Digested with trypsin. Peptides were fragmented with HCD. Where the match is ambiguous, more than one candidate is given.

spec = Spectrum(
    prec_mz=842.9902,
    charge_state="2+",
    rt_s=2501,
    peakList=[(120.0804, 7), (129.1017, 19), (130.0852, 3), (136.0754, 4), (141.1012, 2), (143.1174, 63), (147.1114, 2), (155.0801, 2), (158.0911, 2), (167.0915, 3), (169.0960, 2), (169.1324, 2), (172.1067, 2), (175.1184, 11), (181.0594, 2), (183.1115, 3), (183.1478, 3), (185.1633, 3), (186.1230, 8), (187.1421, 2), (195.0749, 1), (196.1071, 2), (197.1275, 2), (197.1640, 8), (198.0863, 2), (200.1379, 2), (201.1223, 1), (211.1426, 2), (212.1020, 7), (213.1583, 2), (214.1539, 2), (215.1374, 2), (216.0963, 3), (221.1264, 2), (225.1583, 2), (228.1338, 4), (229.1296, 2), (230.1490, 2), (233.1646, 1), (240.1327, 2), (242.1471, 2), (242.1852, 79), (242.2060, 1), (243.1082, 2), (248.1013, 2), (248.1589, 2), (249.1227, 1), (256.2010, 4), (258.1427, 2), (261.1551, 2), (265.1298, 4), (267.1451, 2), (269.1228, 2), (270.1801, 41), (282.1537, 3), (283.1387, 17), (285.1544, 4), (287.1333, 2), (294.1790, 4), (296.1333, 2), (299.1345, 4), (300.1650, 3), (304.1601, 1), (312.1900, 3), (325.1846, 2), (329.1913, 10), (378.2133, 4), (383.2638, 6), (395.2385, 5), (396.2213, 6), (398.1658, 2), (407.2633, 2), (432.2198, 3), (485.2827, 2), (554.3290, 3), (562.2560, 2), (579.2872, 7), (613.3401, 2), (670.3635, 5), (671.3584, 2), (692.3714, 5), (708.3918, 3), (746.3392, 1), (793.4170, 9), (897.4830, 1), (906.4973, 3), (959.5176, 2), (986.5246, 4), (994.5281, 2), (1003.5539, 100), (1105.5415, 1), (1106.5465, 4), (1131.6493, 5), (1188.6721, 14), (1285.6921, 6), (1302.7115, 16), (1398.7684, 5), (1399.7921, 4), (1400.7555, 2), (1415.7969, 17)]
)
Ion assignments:
175.12: y1 +R
304.16: y2 +E
432.22: y3 +Q
579.29: y4 +F
692.37: y5 +I
793.42: y6 +T
906.50: y7 +I
1003.55: y8 +P
1131.65: y9 +K
1188.67: y10 +G
1302.71: y11 +N
1415.80: y12 +I
270.18: b2 +[+57.0215]-LV
383.26: b3 +I
554.33: b5 +NG
158.09: y1-NH3
287.13: y2-NH3
562.26: y4-NH3
986.52: y8-NH3
1285.69: y11-NH3
1398.77: y12-NH3
143.12: a1
242.19: a2
183.15: int(PI-CO)
185.16: int(VI-CO)
186.12: int(GK)
187.14: int(IT-CO)
197.13: int(IT-H2O)
200.14: int(IN-CO)
211.14: int(PI)
213.16: int(VI)
215.14: int(IT)
228.13: int(IN)
285.15: int(ING)
294.18: int(PIT-H2O)
300.17: int(NGK)
312.19: int(PIT)
120.08: immonium F
Peptide candidates:
  [+57.0215]-LVINGKPITIFQER (70%)
  another sequence or form (30%)